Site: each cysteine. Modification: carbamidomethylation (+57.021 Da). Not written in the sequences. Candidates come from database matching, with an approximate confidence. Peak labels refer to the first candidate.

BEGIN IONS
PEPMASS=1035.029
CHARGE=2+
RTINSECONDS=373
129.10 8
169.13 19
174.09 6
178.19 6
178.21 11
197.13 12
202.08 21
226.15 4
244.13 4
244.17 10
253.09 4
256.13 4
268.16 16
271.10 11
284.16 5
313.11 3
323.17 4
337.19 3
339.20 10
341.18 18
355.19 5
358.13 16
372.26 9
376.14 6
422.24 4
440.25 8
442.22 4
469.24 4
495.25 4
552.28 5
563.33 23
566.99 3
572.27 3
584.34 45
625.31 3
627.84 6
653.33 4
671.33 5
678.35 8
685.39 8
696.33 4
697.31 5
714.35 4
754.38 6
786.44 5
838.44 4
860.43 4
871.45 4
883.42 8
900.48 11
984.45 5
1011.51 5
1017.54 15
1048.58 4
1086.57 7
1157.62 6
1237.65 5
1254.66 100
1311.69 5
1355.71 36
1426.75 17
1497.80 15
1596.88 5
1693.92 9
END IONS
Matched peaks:
1254.66  y(12)
584.34  y(5)
1355.71  y(13)
202.08  b(2)
169.13  int PV-CO
341.18  int PDK
1426.75  y(14)
358.13  b(4)-H2O
268.16  int PVA
1497.80  y(15)
197.13  int PV
271.10  b(3)-H2O
900.48  y(8)
244.17  y(2)
339.20  int PVAA
372.26  y(3)
1693.92  y(17)
685.39  y(6)
129.10  y(1)-H2O
440.25  int PVAAT
1086.57  y(10)
627.84  y(12) 2+
174.09  a(2)
1157.62  y(11)
376.14  b(4)
284.16  int SPV
786.44  y(7)
355.19  int SPVA
1596.88  y(16)
1237.65  y(12)-NH3
697.31  b(8)-NH3
696.33  b(8)-H2O
838.44  y(17)-H2O 2+
226.15  y(2)-H2O
469.24  int PASVN
244.13  int DK
714.35  b(8)
256.13  int PAS
625.31  b(7)-H2O
572.27  b(6)
Interpretation: NSSSPVAATPASVNTTPDKPK (near certain)
Explained intensity: 77%
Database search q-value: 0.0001
Measured neutral mass: 2068.043 Da

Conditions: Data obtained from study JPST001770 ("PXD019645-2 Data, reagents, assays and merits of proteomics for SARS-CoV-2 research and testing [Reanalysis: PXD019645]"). The peptides result from digestion with trypsin. For these measurements the instrument was Orbitrap Fusion Lumos.